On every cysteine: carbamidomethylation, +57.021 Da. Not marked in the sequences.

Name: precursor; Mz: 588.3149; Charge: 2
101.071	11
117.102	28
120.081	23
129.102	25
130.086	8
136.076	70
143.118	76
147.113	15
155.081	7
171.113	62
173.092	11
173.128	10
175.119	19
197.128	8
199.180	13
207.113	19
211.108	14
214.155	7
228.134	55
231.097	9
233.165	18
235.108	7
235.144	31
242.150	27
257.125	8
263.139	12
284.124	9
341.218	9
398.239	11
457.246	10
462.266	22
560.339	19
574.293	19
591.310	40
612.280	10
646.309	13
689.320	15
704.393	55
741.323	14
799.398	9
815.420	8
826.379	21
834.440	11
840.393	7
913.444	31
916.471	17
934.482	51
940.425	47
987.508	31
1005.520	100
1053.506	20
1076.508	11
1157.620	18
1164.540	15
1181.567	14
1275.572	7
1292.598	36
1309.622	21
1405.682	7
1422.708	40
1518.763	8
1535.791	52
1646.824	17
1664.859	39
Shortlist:
- AVATEIESVTR: 0.99
Molecular formula: C49H86N14O19
Share of listed intensity explained: 35%
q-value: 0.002
Order not shown by the fragments: A1-V2, T4-E5, S8-T10
Annotation:
y1 175.119
y4 462.266
y5 591.310
y6 704.393
y8 934.482
y9 1005.520
b2 171.113
b3 242.150
y7-H2O 815.420
y8-H2O 916.471
y9-H2O 987.508
a2 143.118
a3 214.155

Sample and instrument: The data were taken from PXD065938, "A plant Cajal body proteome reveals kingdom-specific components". Organism: Nicotiana benthamiana. Protease for the digest: trypsin. Where isotope peaks gave a fragment's charge, it was converted to its singly charged m/z.